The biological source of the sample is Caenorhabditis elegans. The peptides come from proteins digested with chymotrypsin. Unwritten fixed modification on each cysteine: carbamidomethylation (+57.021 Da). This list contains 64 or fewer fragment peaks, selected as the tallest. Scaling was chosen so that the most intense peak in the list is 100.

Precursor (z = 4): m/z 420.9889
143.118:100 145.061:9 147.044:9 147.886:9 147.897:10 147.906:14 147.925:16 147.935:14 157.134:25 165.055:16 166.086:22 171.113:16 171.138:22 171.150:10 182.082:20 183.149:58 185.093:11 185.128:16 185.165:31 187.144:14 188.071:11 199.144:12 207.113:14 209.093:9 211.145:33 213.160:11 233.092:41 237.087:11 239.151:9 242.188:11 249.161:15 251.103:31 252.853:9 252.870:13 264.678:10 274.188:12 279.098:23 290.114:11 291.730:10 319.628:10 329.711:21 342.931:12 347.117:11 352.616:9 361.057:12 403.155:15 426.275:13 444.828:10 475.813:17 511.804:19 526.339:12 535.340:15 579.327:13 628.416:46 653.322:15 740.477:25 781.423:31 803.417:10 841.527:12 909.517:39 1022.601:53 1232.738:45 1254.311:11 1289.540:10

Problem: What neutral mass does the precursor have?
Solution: 1679.926 Da [(m/z − 1.00728) × 4].

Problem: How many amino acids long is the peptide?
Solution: 14 amino acid residues.

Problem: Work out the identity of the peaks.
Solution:
m/z 143.118: a2
m/z 171.113: b2
m/z 182.082: y1
m/z 511.804: y8^2+
m/z 653.322: y5
m/z 781.423: y6
m/z 909.517: y7
m/z 1022.601: y8
m/z 1232.738: y10

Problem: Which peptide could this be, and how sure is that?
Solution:
1. GLYDPILKKRVDTY (confidence 99%)

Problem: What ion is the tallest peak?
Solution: Ion a2 is the peak at m/z 143.118: the first 2 residues (GL), charge 1+, minus CO.